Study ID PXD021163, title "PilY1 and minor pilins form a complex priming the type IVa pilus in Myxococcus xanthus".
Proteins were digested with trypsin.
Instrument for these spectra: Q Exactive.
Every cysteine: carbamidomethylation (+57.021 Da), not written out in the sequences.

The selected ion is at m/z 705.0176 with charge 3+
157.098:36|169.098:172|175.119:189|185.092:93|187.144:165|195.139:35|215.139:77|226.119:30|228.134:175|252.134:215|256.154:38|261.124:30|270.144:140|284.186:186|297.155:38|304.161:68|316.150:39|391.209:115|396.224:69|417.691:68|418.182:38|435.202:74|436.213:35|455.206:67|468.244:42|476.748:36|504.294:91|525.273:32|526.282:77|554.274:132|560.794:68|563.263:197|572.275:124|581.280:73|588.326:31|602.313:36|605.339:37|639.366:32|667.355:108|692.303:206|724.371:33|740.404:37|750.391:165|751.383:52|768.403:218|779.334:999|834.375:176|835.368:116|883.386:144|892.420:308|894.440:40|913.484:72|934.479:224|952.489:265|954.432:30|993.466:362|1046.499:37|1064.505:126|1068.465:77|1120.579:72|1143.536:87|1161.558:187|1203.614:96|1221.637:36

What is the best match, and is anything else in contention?
#1 YPGHVLTPSPATLSEQMER [0.99]

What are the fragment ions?
157.098 → int PS-28
169.098 → int PA
175.119 → y1
185.092 → int PS
187.144 → int LT-28
215.139 → int LT
252.134 → int PAT-18
261.124 → b2
270.144 → int PAT
304.161 → y2
391.209 → int PGHV
435.202 → y3
455.206 → b4
476.748 → b9^2+
504.294 → int PGHVL
525.273 → b10^2+
554.274 → b5
560.794 → b11^2+
563.263 → y4
572.275 → y10-18^2+
581.280 → y10^2+
602.313 → b12-18^2+
605.339 → int PGHVLT
639.366 → a6
667.355 → b6
692.303 → y5
750.391 → b7-18
768.403 → b7
779.334 → y6
892.420 → y7
934.479 → b9-18
952.489 → b9
993.466 → y8
1046.499 → y9-18
1064.505 → y9
1120.579 → b11
1143.536 → y10-18
1161.558 → y10
1203.614 → b12-18
1221.637 → b12

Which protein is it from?
Phage tail sheath protein (MXAN_4494, Q1D3W0), residues 452 to 470.

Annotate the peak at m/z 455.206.
That's b4 at m/z 455.206, in other words the first 4 residues (YPGH), charge 1+.

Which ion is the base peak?
The identity of the m/z 779.334 peak is y6: the last 6 residues (SEQMER), charge 1+.